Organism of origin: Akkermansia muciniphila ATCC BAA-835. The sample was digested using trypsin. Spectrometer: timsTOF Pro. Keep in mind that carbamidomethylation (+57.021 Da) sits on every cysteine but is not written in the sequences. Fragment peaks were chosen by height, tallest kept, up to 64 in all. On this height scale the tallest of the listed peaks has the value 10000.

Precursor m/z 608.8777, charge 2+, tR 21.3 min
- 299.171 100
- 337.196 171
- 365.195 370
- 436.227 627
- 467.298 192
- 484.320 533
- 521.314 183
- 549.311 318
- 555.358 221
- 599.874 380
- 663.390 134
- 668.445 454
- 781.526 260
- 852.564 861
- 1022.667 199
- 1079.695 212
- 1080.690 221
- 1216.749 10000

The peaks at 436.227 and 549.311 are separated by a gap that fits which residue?
The gap comes to 113.084. The residue that fits is leucine or isoleucine (L/I), residue mass 113.084.

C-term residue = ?
That is arginine (R).

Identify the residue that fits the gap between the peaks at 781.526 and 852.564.
A gap of 71.038 fits alanine (A), residue mass 71.037.

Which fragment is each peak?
[(1216.749, "parent+"), (852.564, "y(8)+"), (436.227, "b(5)+"), (484.320, "y(4)+"), (668.445, "y(6)+"), (599.874, "parent-H2O++"), (365.195, "b(4)+"), (549.311, "b(6)+"), (781.526, "y(7)+"), (555.358, "y(5)+"), (1080.690, "y(11)+ M+1"), (1079.695, "y(11)+"), (1022.667, "y(10)+"), (467.298, "y(4)-NH3+"), (521.314, "a(6)+"), (337.196, "a(4)+"), (299.171, "internal GGLA")]

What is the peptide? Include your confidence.
HGGLALLAPLVR (prob. 99%)

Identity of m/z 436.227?
Ion b(5)+ is the peak at m/z 436.227: the first 5 residues (HGGLA), charge 1+.